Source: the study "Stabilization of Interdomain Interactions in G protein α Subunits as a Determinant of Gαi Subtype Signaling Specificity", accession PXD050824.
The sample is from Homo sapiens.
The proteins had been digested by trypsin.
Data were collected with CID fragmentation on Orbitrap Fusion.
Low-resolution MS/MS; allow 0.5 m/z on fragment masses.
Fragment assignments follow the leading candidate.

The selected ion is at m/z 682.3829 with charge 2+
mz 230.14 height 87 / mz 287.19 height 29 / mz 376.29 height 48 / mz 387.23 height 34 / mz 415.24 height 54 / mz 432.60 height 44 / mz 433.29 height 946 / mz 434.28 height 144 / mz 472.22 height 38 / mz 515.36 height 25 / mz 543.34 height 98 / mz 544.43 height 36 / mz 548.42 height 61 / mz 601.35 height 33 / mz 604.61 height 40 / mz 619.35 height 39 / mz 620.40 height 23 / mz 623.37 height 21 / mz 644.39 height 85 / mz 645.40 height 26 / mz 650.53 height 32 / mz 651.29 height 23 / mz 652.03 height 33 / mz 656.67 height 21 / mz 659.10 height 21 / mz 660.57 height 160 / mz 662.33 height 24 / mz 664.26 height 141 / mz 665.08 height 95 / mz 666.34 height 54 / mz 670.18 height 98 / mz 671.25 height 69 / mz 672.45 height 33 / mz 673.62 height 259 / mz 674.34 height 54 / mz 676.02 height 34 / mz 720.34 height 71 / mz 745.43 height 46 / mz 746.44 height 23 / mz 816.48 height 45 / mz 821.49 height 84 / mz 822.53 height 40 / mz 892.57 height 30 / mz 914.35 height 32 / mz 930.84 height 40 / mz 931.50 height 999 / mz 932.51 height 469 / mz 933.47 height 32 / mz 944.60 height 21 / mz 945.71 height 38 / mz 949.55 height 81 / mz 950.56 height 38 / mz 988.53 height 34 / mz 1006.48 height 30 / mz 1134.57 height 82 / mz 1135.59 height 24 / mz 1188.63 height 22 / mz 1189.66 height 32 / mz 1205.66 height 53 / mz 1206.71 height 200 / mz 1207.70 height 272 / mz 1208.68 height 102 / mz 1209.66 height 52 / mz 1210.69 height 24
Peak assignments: 931.50 [b8]; 433.29 [y2]; 932.51 [b8 isotope]; 673.62 [precursor-H2O++]; 434.28 [y2 isotope]; 543.34 [b4]; 644.39 [b5]; 821.49 [y6]; 949.55 [y8]; 720.34 [y5]; 548.42 [y3]; 415.24 [b2]; 376.29 [y1]; 745.43 [b6]; 816.48 [b7]; 822.53 [y6 isotope]; 619.35 [y4]; 950.56 [y8 isotope]; 472.22 [b3]; 544.43 [b4 isotope]; 387.23 [a2]; 988.53 [b9]; 601.35 [y4-H2O]; 892.57 [y7]; 287.19 [b1]; 645.40 [b5 isotope]; 515.36 [a4]; 746.44 [b6 isotope]
Candidate peptides:
- [TMT6plex]-GQGATTADGK[TMT6plex] (0.99)
Molecular formula: C51[13C]8H100N14[15N]2O20
Monoisotopic mass: 1362.7509 Da
Error: +0.3 ppm
Intensity explained: 64%
From protein: Transcription initiation factor TFIID subunit 6 (TAF6, P49848)
Species: Homo sapiens
Precursor neutral mass: 1362.751 Da